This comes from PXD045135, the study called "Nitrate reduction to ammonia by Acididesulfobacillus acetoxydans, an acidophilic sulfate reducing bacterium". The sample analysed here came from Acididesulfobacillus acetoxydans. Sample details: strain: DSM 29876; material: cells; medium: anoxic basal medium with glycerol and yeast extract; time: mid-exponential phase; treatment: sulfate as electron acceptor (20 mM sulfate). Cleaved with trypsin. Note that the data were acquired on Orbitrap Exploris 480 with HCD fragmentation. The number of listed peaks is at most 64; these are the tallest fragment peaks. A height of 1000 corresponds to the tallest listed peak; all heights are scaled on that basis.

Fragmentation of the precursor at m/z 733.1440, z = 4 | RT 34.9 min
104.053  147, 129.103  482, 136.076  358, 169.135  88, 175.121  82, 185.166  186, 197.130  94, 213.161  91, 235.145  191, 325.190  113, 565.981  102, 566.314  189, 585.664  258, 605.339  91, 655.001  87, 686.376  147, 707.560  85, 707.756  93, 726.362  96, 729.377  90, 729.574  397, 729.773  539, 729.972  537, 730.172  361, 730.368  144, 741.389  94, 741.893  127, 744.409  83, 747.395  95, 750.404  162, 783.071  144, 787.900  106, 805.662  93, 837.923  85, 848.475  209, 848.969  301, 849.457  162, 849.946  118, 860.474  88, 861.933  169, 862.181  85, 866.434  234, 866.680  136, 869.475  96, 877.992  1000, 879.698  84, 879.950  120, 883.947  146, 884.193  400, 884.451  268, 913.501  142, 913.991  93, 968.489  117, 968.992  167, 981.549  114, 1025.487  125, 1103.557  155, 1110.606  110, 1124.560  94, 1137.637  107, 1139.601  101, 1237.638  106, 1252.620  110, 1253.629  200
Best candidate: AKVIDFGGWEMPVQYAGVIEEHKAVR
Probability: 90%
Mods: none; Formula: C134H205N35O37S; Error: +17.5 ppm; Share of listed intensity explained: 18%; Cleavages seen: 7 of 25; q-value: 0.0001; Neutral mass: 2928.547 Da
Fragment ions: imm(Y) at 136.076; y15++ at 848.475; y15+++ isotope at 566.314; y13++ at 750.404; b10 at 1103.557; imm(M) at 104.053; y12++ at 686.376; y13-NH3++ at 741.893; y8 at 981.549; y10 at 1137.637; y15+++ at 565.981; y13-H2O++ at 741.389; y16++ at 913.991; y1 at 175.121